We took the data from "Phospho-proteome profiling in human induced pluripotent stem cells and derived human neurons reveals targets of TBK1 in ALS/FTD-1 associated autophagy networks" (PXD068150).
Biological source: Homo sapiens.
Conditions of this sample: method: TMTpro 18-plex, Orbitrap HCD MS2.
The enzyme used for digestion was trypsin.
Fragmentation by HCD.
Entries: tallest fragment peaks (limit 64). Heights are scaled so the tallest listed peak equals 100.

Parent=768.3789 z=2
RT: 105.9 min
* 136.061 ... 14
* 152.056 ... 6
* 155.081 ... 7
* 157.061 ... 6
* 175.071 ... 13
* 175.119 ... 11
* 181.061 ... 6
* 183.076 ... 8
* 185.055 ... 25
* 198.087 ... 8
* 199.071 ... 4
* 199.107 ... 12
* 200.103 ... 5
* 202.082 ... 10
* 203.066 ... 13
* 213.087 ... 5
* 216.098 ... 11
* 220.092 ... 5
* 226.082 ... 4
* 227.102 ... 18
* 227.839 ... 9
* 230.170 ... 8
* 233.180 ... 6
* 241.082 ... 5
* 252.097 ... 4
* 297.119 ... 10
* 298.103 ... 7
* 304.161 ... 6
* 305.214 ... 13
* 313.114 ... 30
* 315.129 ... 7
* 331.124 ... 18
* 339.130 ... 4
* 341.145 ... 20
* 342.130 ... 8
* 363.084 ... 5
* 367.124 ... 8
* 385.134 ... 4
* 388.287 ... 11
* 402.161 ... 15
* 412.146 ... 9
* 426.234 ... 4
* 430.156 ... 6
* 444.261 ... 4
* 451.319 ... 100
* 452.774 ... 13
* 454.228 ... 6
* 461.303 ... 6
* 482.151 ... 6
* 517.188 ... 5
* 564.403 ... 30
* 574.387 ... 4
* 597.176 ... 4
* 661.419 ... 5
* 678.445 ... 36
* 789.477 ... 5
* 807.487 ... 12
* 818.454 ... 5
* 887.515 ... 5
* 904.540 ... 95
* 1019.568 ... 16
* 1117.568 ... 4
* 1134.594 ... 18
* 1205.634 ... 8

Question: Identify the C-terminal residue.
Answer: The residue is lysine (K).

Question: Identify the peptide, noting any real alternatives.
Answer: DSQADDPENIK[+304.2071]
Reliability: secure
Other possibilities: none

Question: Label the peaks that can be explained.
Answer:
m/z 175.071: a2
m/z 185.055: b2-H2O
m/z 198.087: int(SQ-H2O)
m/z 199.107: int(PE-CO)
m/z 200.103: int(QA)
m/z 203.066: b2
m/z 213.087: int(DP)
m/z 216.098: int(SQ)
m/z 227.102: int(PE)
m/z 305.214: cleaved tag
m/z 313.114: b3-H2O
m/z 315.129: int(QAD)
m/z 331.124: b3
m/z 341.145: int(PEN)
m/z 342.130: int(DPE)
m/z 385.134: b4-NH3
m/z 402.161: b4
m/z 430.156: int(QADD)
m/z 444.261: y5-NH3++
m/z 451.319: y1
m/z 452.774: y5++
m/z 454.228: int(PENI)
m/z 517.188: b5
m/z 564.403: y2
m/z 661.419: y3-NH3
m/z 678.445: y3
m/z 789.477: y4-H2O
m/z 807.487: y4
m/z 887.515: y5-NH3
m/z 904.540: y5
m/z 1019.568: y6
m/z 1117.568: y7-NH3
m/z 1134.594: y7
m/z 1205.634: y8

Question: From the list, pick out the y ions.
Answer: y1, y2, y3, y4, y5, y6, y7 and y8.

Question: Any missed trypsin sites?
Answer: No.

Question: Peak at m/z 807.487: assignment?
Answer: m/z 807.487 is identified as y4, representing the last 4 residues (ENIK), charge 1+.

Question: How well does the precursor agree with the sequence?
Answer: Calculated m/z: 768.3791; error: -0.2 ppm.